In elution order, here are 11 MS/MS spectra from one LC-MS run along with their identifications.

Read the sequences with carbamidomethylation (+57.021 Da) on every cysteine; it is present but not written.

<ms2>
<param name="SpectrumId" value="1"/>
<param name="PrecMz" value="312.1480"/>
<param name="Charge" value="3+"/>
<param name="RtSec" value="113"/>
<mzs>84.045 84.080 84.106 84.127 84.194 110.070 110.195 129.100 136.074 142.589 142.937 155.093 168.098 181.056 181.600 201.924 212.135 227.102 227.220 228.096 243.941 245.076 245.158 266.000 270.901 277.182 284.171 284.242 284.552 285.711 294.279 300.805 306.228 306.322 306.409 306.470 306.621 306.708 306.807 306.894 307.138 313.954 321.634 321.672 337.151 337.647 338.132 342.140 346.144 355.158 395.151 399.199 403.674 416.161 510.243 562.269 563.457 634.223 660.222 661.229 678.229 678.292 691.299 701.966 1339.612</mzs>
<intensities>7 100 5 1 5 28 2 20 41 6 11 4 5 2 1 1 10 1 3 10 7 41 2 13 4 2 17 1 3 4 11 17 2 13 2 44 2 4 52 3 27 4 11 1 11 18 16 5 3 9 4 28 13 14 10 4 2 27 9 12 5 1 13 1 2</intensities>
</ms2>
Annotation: {"284.171": "y2 +HK", "142.589": "y2^2", "399.199": "y3 +D", "562.269": "y4 +Y", "691.299": "y5 +E", "403.674": "y6^2 +D", "337.151": "y5-H2O^2", "337.647": "y5-NH3^2", "395.151": "y6-NH3^2", "227.102": "b2-NH3", "355.158": "b3-H2O", "634.223": "b5-NH3", "306.470": "p-NH3^3", "84.045": "imm E-H2O", "84.080": "imm K-NH3", "110.070": "imm H", "136.074": "imm Y"}
Best hit: KDEYDHK
Probability: 99%
Also possible: none
Theoretical neutral mass: 933.4192 Da
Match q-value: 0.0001
From protein: Cytochrome B6 (petB, I3R2S4)
Order not shown by the fragments: H6-K7

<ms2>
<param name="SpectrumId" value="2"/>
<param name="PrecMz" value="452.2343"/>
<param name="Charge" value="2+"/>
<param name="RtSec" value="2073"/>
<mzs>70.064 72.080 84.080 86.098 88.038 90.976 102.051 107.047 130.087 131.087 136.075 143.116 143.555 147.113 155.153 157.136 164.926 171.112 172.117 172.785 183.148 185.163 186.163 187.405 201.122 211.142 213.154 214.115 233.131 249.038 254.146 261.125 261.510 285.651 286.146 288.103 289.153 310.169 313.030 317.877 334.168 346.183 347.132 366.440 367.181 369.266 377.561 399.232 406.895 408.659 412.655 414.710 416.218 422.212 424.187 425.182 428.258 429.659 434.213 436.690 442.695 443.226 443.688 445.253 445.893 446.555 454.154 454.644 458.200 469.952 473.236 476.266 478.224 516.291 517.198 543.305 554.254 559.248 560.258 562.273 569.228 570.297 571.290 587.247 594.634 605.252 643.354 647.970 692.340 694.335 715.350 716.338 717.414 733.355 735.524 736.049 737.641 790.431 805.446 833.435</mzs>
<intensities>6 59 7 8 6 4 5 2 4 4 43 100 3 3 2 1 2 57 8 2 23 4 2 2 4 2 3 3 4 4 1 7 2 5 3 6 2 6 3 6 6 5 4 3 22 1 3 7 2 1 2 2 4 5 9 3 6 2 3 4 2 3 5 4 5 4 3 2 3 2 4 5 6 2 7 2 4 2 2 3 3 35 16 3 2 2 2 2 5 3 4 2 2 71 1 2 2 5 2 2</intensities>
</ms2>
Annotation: {"147.113": "y1 +K", "473.236": "y3 +YY", "570.297": "y4 +P", "285.651": "y4^2", "733.355": "y5 +Y", "367.181": "y5^2", "171.112": "b2 +AV", "130.087": "y1-NH3", "716.338": "y5-NH3", "143.116": "a2", "443.226": "p-H2O^2", "261.125": "internal YP", "424.187": "internal YPY", "587.247": "internal YPYY", "70.064": "imm P", "72.080": "imm V", "84.080": "imm K-NH3", "136.075": "imm Y", "172.117": "b2 13C"}
Best hit: AVYPYYK
Probability: 90%
Also possible: none
Theoretical neutral mass: 902.4538 Da
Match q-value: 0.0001
From protein: Uncharacterized protein (HFX_0813, I3R2S5)
Order not shown by the fragments: A1-V2

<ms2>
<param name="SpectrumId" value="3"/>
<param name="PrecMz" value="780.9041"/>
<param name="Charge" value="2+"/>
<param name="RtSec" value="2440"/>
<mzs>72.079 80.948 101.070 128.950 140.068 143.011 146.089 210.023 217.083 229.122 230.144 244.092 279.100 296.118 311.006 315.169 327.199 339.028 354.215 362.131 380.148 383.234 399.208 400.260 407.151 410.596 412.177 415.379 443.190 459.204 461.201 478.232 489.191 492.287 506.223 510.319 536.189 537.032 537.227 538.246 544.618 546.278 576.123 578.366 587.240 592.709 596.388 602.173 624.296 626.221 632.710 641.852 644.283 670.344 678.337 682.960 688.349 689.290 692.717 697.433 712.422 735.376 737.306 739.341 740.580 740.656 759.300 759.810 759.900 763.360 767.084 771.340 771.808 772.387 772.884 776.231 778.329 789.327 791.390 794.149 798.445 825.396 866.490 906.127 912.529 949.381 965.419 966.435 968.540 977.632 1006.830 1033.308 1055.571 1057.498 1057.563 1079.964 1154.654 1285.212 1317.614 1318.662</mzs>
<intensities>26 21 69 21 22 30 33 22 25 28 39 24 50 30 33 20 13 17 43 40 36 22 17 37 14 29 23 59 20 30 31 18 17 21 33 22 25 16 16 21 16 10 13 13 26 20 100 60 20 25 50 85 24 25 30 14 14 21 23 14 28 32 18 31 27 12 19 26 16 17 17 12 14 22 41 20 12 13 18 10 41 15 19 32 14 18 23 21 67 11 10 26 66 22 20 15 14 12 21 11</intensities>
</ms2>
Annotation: {"400.260": "y3 +RPK", "596.388": "y5 +PV", "798.445": "y7 +SD", "968.540": "y9 +GI", "1055.571": "y10 +S", "1154.654": "y11 +V", "641.852": "y12^2 +Q", "279.100": "b2 +YD", "407.151": "b3 +Q", "506.223": "b4 +V", "763.360": "b7 +SGI", "965.419": "b9 +SD", "383.234": "y3-NH3", "489.191": "b4-NH3", "478.232": "a4", "772.387": "p-NH3^2", "72.079": "imm V", "101.070": "imm Q", "772.884": "p-NH3^2 13C"}
Best hit: YDQVSGISDPVRPK
Probability: 98%
Also possible: none
Theoretical neutral mass: 1559.7944 Da
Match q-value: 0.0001
From protein: Signal peptidase (sec11, I3R0I7)
Order not shown by the fragments: Y1-D2, G6-I7, S8-D9, P10-V11, R12-K14

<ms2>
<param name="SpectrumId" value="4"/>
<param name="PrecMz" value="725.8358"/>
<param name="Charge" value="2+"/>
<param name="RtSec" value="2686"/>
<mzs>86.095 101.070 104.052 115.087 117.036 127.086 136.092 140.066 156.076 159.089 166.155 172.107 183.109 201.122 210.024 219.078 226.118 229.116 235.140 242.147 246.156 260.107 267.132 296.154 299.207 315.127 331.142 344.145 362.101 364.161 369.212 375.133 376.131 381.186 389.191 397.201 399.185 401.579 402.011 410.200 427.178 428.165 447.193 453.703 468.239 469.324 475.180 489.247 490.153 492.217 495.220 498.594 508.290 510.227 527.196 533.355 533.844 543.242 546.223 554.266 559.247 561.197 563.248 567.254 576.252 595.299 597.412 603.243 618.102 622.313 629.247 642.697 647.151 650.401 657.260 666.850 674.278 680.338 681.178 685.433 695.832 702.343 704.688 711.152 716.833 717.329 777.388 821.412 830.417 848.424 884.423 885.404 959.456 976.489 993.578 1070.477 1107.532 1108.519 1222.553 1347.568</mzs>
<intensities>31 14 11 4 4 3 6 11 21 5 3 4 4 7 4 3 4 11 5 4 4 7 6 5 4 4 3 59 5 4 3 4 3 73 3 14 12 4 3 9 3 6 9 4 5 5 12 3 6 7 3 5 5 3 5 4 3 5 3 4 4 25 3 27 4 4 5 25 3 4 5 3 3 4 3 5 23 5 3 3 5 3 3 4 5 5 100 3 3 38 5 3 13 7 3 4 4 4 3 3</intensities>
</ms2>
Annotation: {"156.076": "y1 +H", "381.186": "y3 +PQ", "510.227": "y4 +E", "567.254": "y5 +G", "680.338": "y6 +I", "777.388": "y7 +P", "389.191": "y7^2", "848.424": "y8 +A", "976.489": "y9 +Q", "1107.532": "y10 +M", "554.266": "y10^2", "1222.553": "y11 +D", "229.116": "b2 +ID", "344.145": "b3 +D", "475.180": "b4 +M", "603.243": "b5 +Q", "674.278": "b6 +A", "884.423": "b8 +PI", "1070.477": "b10 +GE", "364.161": "y3-NH3", "492.217": "y4-H2O", "830.417": "y8-H2O", "959.456": "y9-NH3", "657.260": "b6-NH3", "201.122": "a2", "447.193": "a4", "716.833": "p-H2O^2", "717.329": "p-NH3^2", "226.118": "internal PQ", "260.107": "internal MQ", "331.142": "internal MQA", "362.101": "internal DDM", "375.133": "internal DMQ", "86.095": "imm L/I", "101.070": "imm Q", "104.052": "imm M"}
Best hit: IDDMQAPIGEPQH
Probability: 99%
Also possible: none
Theoretical neutral mass: 1449.6558 Da
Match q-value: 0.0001
From protein: HTH domain-containing protein (HFX_1636, I3R532)
Order not shown by the fragments: I1-D2, P11-Q12

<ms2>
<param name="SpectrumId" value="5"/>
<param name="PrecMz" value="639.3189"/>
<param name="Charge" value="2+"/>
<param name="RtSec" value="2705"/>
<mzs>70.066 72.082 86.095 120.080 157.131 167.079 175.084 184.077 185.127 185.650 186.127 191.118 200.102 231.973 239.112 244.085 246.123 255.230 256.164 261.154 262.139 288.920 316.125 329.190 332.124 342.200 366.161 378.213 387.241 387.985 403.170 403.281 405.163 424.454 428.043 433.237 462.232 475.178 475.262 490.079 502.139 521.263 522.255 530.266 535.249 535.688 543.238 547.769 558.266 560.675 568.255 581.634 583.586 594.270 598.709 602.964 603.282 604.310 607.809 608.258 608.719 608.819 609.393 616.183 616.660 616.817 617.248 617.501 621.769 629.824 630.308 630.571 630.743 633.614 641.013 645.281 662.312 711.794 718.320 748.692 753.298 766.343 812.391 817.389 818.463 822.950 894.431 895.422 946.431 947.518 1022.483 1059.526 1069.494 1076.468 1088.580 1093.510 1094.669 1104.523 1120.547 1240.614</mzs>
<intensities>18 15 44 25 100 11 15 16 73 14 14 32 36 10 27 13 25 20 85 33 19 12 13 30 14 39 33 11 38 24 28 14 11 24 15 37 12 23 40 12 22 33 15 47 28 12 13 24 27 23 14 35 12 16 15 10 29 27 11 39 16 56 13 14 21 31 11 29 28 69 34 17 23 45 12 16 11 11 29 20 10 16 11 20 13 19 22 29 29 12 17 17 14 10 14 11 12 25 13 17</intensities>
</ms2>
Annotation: {"718.320": "y5", "817.389": "y6 +V", "946.431": "y7 +E", "1059.526": "y8 +L", "530.266": "y8^2", "812.391": "b7", "521.263": "y8-H2O^2", "191.118": "a2", "630.308": "p-H2O^2", "72.082": "imm V", "86.095": "imm L/I", "120.080": "imm F"}
Best hit: AFLEVDHYQR
Probability: 90%
Also possible: none
Theoretical neutral mass: 1276.6200 Da
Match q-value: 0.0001
From protein: Phosphoesterase (hflC, I3R0L7)
Order not shown by the fragments: A1-F2, D6-H7, Y8-R10

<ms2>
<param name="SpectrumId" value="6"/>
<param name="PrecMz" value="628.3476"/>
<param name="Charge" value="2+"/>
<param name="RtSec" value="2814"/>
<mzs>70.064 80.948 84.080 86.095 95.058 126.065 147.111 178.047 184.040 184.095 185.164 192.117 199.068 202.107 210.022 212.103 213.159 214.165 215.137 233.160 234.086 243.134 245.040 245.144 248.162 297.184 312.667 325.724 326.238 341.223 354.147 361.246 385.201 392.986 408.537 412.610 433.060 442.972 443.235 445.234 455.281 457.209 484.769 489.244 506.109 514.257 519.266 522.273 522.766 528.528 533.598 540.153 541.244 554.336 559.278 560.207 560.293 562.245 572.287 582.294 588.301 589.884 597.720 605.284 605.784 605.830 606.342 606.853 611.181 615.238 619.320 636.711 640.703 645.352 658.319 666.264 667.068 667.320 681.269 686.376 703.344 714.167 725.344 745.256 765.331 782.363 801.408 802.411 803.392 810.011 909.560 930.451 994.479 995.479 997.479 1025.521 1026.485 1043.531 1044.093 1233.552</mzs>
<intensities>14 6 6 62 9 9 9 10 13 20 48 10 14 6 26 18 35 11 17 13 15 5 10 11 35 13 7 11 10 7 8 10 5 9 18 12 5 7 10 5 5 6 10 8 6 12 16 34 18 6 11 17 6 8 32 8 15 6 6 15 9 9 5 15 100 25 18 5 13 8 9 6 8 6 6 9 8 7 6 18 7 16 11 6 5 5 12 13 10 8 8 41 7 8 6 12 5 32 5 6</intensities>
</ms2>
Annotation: {"147.111": "y1 +K", "248.162": "y2 +T", "361.246": "y3 +I", "686.376": "y7", "801.408": "y8 +D", "930.451": "y9 +E", "1043.531": "y10 +I", "522.273": "y10^2", "213.159": "b2 +LV", "326.238": "b3 +I", "455.281": "b4 +E", "554.336": "y6-H2O", "457.209": "y9-NH3^2", "1025.521": "y10-H2O", "667.320": "b6-NH3", "185.164": "a2", "212.103": "internal GPG", "70.064": "imm P", "84.080": "imm K-NH3", "86.095": "imm L/I"}
Best hit: LVIEDNGPGITK
Probability: 99%
Also possible: none
Theoretical neutral mass: 1254.6820 Da
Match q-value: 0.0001
From protein: Type 2 DNA topoisomerase 6 subunit B (top6B, I3R525)
Order not shown by the fragments: L1-V2, N6-G9

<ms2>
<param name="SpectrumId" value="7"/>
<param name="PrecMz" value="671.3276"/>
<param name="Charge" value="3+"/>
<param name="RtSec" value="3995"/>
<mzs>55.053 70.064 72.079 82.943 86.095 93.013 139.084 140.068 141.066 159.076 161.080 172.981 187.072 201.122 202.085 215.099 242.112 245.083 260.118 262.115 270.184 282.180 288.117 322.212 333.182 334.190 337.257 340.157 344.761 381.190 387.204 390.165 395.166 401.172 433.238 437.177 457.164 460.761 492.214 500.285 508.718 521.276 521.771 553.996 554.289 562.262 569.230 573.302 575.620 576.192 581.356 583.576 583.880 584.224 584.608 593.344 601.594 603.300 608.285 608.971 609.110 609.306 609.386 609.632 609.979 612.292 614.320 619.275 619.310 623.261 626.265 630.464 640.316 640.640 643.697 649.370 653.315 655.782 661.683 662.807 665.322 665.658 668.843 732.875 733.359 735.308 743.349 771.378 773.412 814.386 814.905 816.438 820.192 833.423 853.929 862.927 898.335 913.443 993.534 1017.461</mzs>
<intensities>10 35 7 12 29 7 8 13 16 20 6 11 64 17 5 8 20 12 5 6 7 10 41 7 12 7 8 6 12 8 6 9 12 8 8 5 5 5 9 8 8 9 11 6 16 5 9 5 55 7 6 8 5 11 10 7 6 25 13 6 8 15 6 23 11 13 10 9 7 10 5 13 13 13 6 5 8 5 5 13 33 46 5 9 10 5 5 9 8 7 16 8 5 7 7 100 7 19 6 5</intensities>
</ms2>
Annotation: {"333.182": "y3 +SAR", "593.344": "y5 +IF", "554.289": "y10^2", "732.875": "y13^2 +ELD", "814.386": "y14^2 +Y", "862.927": "y15^2 +P", "575.620": "y15^3", "913.443": "y16^2 +T", "187.072": "b2 +GE", "288.117": "b3 +T", "603.300": "y11-NH3^2", "853.929": "y15-H2O^2", "159.076": "a2", "260.118": "a3", "665.322": "p-H2O^3", "665.658": "p-NH3^3", "390.165": "internal PYE", "70.064": "imm P", "72.079": "imm V", "86.095": "imm L/I"}
Best hit: GETPYELDDGDKVIFSAR
Probability: 90%
Also possible: none
Theoretical neutral mass: 2010.9535 Da
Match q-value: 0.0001
From protein: Ribonuclease J (rnj, I3R851)
Order not shown by the fragments: G1-E2, E6-D8, D9-V13, I14-F15, S16-R18

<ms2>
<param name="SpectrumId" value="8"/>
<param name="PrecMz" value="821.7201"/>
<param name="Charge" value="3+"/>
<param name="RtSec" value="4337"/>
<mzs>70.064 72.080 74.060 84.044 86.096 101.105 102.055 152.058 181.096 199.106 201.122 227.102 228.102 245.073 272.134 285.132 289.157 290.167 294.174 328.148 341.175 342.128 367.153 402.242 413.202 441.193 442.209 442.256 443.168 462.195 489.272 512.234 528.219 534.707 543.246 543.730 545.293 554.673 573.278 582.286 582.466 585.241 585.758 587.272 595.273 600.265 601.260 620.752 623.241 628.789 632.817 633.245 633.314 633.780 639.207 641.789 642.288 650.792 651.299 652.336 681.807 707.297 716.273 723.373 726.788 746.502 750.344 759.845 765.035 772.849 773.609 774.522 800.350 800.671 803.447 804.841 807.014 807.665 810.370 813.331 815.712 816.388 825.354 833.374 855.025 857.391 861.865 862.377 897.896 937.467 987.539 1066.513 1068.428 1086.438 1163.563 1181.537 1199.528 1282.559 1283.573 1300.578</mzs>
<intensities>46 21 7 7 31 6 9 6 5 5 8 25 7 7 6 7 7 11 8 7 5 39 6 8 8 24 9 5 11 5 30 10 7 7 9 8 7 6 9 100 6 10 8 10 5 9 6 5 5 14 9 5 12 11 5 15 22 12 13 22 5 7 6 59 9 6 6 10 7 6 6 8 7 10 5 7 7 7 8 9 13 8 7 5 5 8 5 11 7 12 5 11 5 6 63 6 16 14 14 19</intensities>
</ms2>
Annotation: {"289.157": "y2 +NR", "402.242": "y3 +I", "489.272": "y4 +S", "652.336": "y5 +Y", "723.373": "y6 +A", "937.467": "y8 +DV", "1066.513": "y9 +E", "1163.563": "y10 +P", "582.286": "y10^2", "632.817": "y11^2 +T", "1086.438": "b10", "543.730": "b10^2", "1199.528": "b11 +L", "600.265": "b11^2", "1300.578": "b12 +T", "650.792": "b12^2", "272.134": "y2-NH3", "573.278": "y10-H2O^2", "825.354": "b8-NH3", "1068.428": "b10-H2O", "1282.559": "b12-H2O", "641.789": "b12-H2O^2", "642.288": "b12-NH3^2", "861.865": "b16-H2O^2", "862.377": "b16-NH3^2", "897.896": "b17-NH3^2", "102.055": "a1", "815.712": "p-H2O^3", "181.096": "internal TP-H2O", "199.106": "internal TP", "201.122": "internal VT", "227.102": "internal PE", "245.073": "internal DE", "285.132": "internal FH", "328.148": "internal TPE", "342.128": "internal PED", "441.193": "internal PEDV", "512.234": "internal PEDVA", "70.064": "imm P", "72.080": "imm V", "74.060": "imm T", "84.044": "imm E-H2O", "86.096": "imm L/I", "633.314": "y11^2 13C", "651.299": "b12^2 13C", "1283.573": "b12-H2O 13C"}
Best hit: EGVTFHNGDELTPEDVAYSINR
Probability: 90%
Also possible: none
Theoretical neutral mass: 2462.1350 Da
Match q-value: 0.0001
From protein: ABC-type dipeptide/oligopeptide/nickel transport system, substrate binding protein (dppA, I3R7C1)
Order not shown by the fragments: E1-E10, D15-V16, N21-R22

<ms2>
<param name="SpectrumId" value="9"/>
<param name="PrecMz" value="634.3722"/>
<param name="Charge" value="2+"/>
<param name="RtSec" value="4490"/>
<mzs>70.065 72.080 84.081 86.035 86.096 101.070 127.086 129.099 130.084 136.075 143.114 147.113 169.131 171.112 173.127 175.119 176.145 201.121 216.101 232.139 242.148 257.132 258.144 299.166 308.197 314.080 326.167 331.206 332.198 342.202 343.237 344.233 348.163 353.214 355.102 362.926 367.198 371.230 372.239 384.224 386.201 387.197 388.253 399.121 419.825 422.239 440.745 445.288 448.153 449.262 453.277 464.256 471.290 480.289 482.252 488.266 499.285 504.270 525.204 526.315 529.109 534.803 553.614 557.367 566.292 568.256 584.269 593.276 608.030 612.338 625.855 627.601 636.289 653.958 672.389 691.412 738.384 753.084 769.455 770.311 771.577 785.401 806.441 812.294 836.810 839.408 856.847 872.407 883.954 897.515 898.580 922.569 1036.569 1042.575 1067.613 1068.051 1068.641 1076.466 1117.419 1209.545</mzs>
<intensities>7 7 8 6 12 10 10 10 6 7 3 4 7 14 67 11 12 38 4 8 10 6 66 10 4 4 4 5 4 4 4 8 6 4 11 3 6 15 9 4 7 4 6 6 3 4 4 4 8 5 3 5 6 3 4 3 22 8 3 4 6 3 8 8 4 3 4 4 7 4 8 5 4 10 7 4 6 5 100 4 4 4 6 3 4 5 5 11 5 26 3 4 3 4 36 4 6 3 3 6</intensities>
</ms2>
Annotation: {"175.119": "y1 +R", "232.139": "y2 +G", "331.206": "y3 +V", "557.367": "y5 +IL", "769.455": "y7 +PD", "897.515": "y8 +Q", "449.262": "y8^2", "1067.613": "y10 +GL", "201.121": "b2 +SI", "258.144": "b3 +G", "371.230": "b4 +L", "499.285": "b5 +Q", "440.745": "y8-NH3^2", "353.214": "b4-H2O", "482.252": "b5-NH3", "806.441": "b8-H2O", "173.127": "a2", "471.290": "a5", "625.855": "p-NH3^2", "171.112": "internal IG", "242.148": "internal LQ", "326.167": "internal PDI", "342.202": "internal DIL", "70.065": "imm P", "72.080": "imm V", "86.096": "imm L/I", "101.070": "imm Q"}
Best hit: SIGLQPDILVGR
Probability: 99%
Also possible: none
Theoretical neutral mass: 1266.7296 Da
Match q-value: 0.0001
From protein: CTP synthase (pyrG, I3R7V9)
Order not shown by the fragments: S1-I2, P6-D7

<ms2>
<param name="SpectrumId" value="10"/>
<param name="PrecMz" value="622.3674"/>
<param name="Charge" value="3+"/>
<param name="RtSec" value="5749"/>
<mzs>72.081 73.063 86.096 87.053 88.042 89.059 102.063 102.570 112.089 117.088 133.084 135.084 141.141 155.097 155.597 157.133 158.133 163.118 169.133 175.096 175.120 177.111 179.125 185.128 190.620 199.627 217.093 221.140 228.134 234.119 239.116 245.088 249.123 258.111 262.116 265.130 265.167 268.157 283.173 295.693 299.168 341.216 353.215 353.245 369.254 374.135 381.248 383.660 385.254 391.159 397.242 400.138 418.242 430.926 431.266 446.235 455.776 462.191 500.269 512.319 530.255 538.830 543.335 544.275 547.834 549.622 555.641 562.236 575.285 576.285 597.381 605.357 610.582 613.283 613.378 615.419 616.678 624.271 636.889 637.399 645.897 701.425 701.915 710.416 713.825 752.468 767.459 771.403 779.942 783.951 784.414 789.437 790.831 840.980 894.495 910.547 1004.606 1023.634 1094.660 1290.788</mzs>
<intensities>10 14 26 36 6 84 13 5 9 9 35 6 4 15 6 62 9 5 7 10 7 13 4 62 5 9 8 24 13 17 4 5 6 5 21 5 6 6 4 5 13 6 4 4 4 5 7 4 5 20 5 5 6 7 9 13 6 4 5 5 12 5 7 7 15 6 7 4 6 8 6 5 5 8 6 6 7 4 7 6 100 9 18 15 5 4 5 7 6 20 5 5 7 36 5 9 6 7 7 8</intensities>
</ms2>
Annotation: {"175.120": "y1 +R", "615.419": "y5", "752.468": "y6 +H", "910.547": "y8 +GT", "455.776": "y8^2", "1023.634": "y9 +L", "512.319": "y9^2", "1094.660": "y10 +A", "547.834": "y10^2", "597.381": "y11^2 +V", "1290.788": "y12 +P", "645.897": "y12^2", "710.416": "y13^2 +E", "783.951": "y14^2 +F", "840.980": "y15^2 +N", "185.128": "b2 +AL", "299.168": "b3 +N", "446.235": "b4 +F", "575.285": "b5 +E", "771.403": "b7 +PV", "789.437": "b15^2", "538.830": "y10-H2O^2", "636.889": "y12-H2O^2", "701.425": "y13-H2O^2", "701.915": "y13-NH3^2", "157.133": "a2", "418.242": "a4", "616.678": "p-NH3^3", "228.134": "internal LN", "262.116": "internal NF", "341.216": "internal VALG", "381.248": "internal PVAL", "391.159": "internal NFE", "72.081": "imm V", "86.096": "imm L/I"}
Best hit: ALNFEPVALGTHLTILR
Probability: 90%
Also possible: none
Theoretical neutral mass: 1864.0571 Da
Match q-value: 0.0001
From protein: Acetyl transferase (hat-1, I3R862)
Order not shown by the fragments: A1-L2, G10-T11, L13-I15

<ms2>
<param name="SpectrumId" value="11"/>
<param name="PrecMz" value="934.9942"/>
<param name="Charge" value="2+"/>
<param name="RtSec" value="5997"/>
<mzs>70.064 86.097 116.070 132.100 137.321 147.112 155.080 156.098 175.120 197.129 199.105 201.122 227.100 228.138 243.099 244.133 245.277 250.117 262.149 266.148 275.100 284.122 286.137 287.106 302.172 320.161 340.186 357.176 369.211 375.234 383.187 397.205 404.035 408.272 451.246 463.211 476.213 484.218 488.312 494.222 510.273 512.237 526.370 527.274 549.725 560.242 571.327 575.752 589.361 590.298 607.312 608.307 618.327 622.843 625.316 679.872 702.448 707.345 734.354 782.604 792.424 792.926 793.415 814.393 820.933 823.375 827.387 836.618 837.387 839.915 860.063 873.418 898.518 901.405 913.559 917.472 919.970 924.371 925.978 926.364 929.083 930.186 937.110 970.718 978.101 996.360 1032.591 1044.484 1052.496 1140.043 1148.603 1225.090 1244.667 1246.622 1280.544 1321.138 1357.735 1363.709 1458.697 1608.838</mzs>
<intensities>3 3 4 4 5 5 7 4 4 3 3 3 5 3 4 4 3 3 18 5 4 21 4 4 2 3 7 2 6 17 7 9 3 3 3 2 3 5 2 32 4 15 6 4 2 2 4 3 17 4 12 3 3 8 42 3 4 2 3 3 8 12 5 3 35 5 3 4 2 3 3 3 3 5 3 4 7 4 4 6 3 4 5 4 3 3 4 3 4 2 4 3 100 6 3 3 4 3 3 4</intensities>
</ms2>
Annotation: {"175.120": "y1 +R", "262.149": "y2 +S", "375.234": "y3 +I", "488.312": "y4 +L", "589.361": "y5 +T", "702.448": "y6 +I", "1032.591": "y9 +GCL", "1244.667": "y11 +PD", "622.843": "y11^2", "1357.735": "y12 +L", "792.424": "y14^2 +PE", "820.933": "y15^2 +G", "286.137": "b3 +EVG", "383.187": "b4 +P", "512.237": "b5 +E", "625.316": "b6 +L", "837.387": "b8 +PD", "494.222": "b5-H2O", "607.312": "b6-H2O", "201.122": "a2", "925.978": "p-H2O^2", "155.080": "internal GP", "199.105": "internal PE-CO", "227.100": "internal PE", "284.122": "internal GPE", "340.186": "internal PEL", "397.205": "internal GPEL", "70.064": "imm P", "86.097": "imm L/I", "792.926": "y14^2 13C"}
Best hit: EVGPELPDGCLITLISR
Probability: 99%
Also possible: none
Theoretical neutral mass: 1867.9713 Da
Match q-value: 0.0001
From protein: NAD-dependent epimerase/dehydratase family protein (kefC, I3R641)
Order not shown by the fragments: E1-V2, P7-D8, G9-L11

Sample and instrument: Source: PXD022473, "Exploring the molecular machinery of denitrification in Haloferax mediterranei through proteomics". The analysed material came from Haloferax mediterranei ATCC 33500. Sample details: strain: R-4 (ATCC 33500); material: membrane fraction (detergent micelles); genotype: wild type; treatment: anaerobic with 50 mM nitrate (denitrifying); time: 6 days anaerobic incubation; medium: 20% salt water with 0.5% yeast extract; extract: Triton X-100 solubilised membrane proteins; method: reversed-phase peptide LC, positive ESI QTOF, Auto MS/MS. Protein digestion was performed with trypsin. The fragmentation method was CID.